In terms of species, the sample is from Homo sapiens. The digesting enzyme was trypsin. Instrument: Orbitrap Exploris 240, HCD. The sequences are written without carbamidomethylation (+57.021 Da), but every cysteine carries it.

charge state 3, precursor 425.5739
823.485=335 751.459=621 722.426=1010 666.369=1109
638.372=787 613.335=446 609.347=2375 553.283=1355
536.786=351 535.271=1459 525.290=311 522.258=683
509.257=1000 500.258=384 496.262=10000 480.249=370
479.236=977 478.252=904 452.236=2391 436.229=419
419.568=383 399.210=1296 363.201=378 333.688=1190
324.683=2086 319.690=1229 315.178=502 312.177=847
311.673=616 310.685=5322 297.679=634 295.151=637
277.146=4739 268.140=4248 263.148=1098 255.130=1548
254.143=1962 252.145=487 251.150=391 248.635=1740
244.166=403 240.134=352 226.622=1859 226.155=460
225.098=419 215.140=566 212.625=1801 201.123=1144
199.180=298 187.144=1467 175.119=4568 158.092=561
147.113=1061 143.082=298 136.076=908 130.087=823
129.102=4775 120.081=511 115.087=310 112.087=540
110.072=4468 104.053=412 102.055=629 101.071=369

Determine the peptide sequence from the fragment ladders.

At charge 3+, a precursor m/z of 425.5739 gives a neutral mass of 1273.700 Da.

y ions in order from the C-terminus, measured from water plus a proton (19.018):
y1 175.119: +156.101 = R
y2 312.177: +137.058 = H
y3 399.210: +87.033 = S
y4 496.262: +97.052 = P
y5 609.347: +113.085 = L/I
y6 722.426: +113.079 = L/I
y7 823.485: +101.059 = T
Subtract the last y ion from the whole peptide (MH+): 451.22 = a gap (residues unknown)

Beginning at a proton (1.007), read the b ions from the N-terminus:
b? 315.178: +314.171 = a gap that fits K + W (order open)
b? 452.236: +137.058 = H
b? 553.283: +101.047 = T
b? 666.369: +113.086 = L/I

So far the sequence reads [314.171]HTLLPSHR, with masses in place of the unread parts. L is written for L/I.

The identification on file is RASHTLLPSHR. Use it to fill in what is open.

314.171: RAS, 314.170 by calculation
Total: 1273.700 Da calculated, 1273.700 Da from the precursor.

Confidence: 99%
Annotation: 110.07 [immonium H], 112.09 [immonium R-17], 158.09 [b3^2], 175.12 [y1], 187.14 [int. TL-28], 215.14 [int. TL], 225.10 [int. SH], 226.62 [b4^2], 248.64 [y4^2], 268.14 [b5-18^2], 277.15 [b5^2], 295.15 [y2-17], 312.18 [y2], 315.18 [b3], 324.68 [b6-18^2], 333.69 [b6^2], 399.21 [y3], 419.57 [p-18^3], 452.24 [b4], 478.25 [y4-18], 479.24 [y4-17], 496.26 [y4], 525.29 [a5], 535.27 [b5-18], 553.28 [b5], 609.35 [y5], 638.37 [a6], 666.37 [b6], 722.43 [y6], 823.49 [y7]